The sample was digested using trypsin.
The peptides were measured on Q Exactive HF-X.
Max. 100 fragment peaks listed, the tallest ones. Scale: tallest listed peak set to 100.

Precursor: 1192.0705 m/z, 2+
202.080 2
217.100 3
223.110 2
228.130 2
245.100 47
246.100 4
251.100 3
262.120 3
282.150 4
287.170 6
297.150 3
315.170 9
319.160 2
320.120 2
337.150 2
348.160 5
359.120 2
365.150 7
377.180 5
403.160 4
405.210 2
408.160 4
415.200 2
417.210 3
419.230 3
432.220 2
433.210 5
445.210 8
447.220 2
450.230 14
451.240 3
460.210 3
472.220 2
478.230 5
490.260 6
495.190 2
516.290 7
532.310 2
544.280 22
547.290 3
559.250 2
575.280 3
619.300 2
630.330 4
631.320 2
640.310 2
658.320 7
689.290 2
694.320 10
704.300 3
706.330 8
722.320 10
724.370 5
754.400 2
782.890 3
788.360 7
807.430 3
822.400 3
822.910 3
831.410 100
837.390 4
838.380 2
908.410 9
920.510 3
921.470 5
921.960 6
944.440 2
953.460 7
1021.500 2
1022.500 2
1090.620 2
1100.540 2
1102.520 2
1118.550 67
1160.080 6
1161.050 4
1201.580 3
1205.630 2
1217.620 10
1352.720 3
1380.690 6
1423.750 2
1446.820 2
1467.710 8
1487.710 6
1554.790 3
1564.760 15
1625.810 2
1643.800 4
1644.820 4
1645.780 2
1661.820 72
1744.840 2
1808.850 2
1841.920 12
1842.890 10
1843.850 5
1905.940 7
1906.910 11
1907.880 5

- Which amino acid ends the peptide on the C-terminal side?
  The residue is arginine (R).

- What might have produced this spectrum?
  - YSGGLPM(ox)PPSYVPIAMSELSDR, probability 0.99

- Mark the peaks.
  y15 2+ 831.410; y15 1661.820; y10 1118.550; int(PPSYV) 544.280; y14 1564.760; y17-CH4SO 1841.920; a7 694.320; b7 722.320; y11 1217.620; y8 908.410; int(PPSY) 445.210; y6 706.330; y13 1467.710; y17 1905.940; y17 2+ 953.460; b7-CH4SO 658.320; b4 365.150; y4 490.260; y12 1380.690; b5 478.230; y3 377.180; y15-NH3 1644.820; y7 837.390; y15-H2O 1643.800; b6 575.280; a6 547.290; b5-H2O 460.210; y15-NH3 2+ 822.910; y14 2+ 782.890; b7-H2O 704.300; b2 251.100; y15-H2O 2+ 822.400; y16 1808.850; y9 M+1 1022.500; int(SGG) 202.080; y9 1021.500; a4 337.150; y10-H2O 1100.540; y17-H2O 2+ 944.440; y5 619.300; b11-CH4SO 1102.520; int(GLPM(ox)) 415.200; a2 223.110

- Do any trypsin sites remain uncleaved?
  No.

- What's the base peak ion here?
  The signal at m/z 831.410 corresponds to y15 2+, namely the last 15 residues (PPSYVPIAMSELSDR), charge 2+.